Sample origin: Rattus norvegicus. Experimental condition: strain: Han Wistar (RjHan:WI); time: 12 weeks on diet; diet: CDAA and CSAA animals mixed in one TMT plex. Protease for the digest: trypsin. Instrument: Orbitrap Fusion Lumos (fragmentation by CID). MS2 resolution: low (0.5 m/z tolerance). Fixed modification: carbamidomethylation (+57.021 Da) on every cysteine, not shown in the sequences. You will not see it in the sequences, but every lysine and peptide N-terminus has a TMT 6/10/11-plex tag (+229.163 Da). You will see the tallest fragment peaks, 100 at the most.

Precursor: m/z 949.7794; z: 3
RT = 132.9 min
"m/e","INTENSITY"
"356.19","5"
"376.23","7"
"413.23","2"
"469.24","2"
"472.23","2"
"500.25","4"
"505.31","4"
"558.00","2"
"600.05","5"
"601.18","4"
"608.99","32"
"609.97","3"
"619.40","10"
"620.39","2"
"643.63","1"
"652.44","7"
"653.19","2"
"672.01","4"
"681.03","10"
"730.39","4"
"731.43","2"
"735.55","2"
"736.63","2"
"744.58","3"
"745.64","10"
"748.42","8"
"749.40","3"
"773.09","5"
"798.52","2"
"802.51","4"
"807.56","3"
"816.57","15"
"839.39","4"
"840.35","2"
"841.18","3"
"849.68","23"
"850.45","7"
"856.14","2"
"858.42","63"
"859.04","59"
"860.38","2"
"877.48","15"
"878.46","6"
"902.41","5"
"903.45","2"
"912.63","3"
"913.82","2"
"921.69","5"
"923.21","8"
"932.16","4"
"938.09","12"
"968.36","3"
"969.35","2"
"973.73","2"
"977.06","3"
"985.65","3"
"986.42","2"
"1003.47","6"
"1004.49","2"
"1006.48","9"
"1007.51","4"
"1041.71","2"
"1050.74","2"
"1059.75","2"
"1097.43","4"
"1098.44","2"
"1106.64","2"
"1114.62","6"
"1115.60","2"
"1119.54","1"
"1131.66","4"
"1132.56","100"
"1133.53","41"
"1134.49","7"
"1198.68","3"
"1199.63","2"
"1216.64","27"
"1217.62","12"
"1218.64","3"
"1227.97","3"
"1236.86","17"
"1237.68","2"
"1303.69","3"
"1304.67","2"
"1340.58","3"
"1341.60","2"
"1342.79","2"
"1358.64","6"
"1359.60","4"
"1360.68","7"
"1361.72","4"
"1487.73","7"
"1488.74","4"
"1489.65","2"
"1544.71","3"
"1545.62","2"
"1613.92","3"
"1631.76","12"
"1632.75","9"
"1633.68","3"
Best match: EIEEGDTEPEEGSPLEEENEK [near certain, 99%]
Modified residues: only the fixed ones
Elemental formula: C113[13C]8H189N25[15N]2O51
Mass error: -2.5 ppm
Backbone bonds with an ion: 14 of 20
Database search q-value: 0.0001
Precursor neutral mass: 2846.316 Da
Stretches of unproven order: E1-E4, G5-D6, P9-E10, P14-L15
Assigned peaks: 1132.56 -> b(8)+; 858.42 -> y(13)++; 1133.53 -> b(8)+ M+1; 608.99 -> y(8)++; 1216.64 -> y(8)+; 849.68 -> y(13)-H2O++; 1236.86 -> b(20)++ or y(20)-NH3++; 877.48 -> y(5)+; 816.57 -> b(13)++; 1631.76 -> b(13)+; 1217.62 -> y(8)+ M+1; 745.64 -> y(11)++; 681.03 -> y(10)++; 619.40 -> y(3)+; 1632.75 -> b(13)+ M+1; 1006.48 -> y(6)+; 748.42 -> y(4)+; 923.21 -> y(14)++; 376.23 -> y(1)+; 1487.73 -> b(11)+; 652.44 -> y(9)++; 1360.68 -> y(10)+; 1003.47 -> b(7)+; 1358.64 -> b(10)+; 878.46 -> y(5)+ M+1; 1114.62 -> b(8)-H2O+; 902.41 -> b(6)+; 1488.74 -> b(11)+ M+1; 1361.72 -> y(10)+ M+1; 1359.60 -> b(10)+ M+1; 505.31 -> y(2)+; 1007.51 -> y(6)+ M+1; 1303.69 -> y(9)+; 1544.71 -> b(12)+; 749.40 -> y(4)+ M+1; 1198.68 -> y(8)-H2O+; 620.39 -> y(3)+ M+1; 1115.60 -> b(8)-H2O+ M+1; 1059.75 -> y(17)++; 1004.49 -> b(7)+ M+1; 903.45 -> b(6)+ M+1; 1545.62 -> b(12)+ M+1; 1304.67 -> y(9)+ M+1